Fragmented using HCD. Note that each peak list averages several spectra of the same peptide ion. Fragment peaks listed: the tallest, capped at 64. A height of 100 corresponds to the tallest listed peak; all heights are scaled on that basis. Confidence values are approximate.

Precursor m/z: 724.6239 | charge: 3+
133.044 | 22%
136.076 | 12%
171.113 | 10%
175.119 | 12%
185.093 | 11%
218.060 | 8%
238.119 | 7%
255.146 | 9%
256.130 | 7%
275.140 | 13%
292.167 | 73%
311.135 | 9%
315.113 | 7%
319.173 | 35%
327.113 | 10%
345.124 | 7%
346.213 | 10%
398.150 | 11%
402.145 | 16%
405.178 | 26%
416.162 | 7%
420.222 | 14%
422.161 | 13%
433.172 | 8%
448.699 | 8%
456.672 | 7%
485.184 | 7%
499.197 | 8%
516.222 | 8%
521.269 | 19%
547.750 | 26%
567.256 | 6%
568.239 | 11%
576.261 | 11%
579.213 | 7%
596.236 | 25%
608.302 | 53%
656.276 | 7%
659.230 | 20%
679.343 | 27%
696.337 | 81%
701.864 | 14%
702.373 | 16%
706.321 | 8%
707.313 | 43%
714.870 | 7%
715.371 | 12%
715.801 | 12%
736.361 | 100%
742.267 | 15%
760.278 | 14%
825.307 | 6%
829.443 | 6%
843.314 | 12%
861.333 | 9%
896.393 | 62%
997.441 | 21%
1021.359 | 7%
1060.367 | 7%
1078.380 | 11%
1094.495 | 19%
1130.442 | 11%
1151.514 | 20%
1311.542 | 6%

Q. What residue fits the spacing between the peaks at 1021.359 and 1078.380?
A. That is a gap of 57.021, so it matches glycine (G) (residue mass 57.021).

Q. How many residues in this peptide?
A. 21 amino acid residues.

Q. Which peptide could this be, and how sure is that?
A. PSC(+57.02)GPC(+57.02)TTC(+57.02)GPTC(+57.02)GASTTGSR
Match confidence: 99%

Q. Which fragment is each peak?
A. immonium C(cam) 133.04 | y(1)+ 175.12 | b(2)+ 185.09 | C(+57.02)G internal 218.06 | GPT-H2O internal 238.12 | GPT internal 256.13 | C(+57.02)GP internal 315.11 | y(3)+ 319.17 | b(3)-H2O+ 327.11 | b(3)+ 345.12 | b(4)+ 402.15 | GPC(+57.02)T internal 416.16 | y(4)+ 420.22 | y(9)++ 448.70 | b(5)+ 499.20 | y(5)+ 521.27 | y(11)++ 547.75 | y(12)-H2O++ 567.26 | y(12)++ 576.26 | y(6)+ 608.30 | y(13)++ 656.28 | b(6)+ 659.23 | y(7)+ 679.34 | y(8)+ 736.36 | b(7)-H2O+ 742.27 | b(7)+ 760.28 | b(8)-H2O+ 843.31 | b(8)+ 861.33 | y(9)+ 896.39 | y(10)+ 997.44 | b(9)+ 1021.36 | b(10)-H2O+ 1060.37 | b(10)+ 1078.38 | y(11)+ 1094.50 | y(12)+ 1151.51 | y(13)+ 1311.54

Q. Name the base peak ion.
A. That's y(8)+ at m/z 736.361, in other words the last 8 residues (GASTTGSR), charge 1+.

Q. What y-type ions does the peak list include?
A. y1, y3, y4, y5, y6, y7, y8, y9, y10, y11, y12 and y13.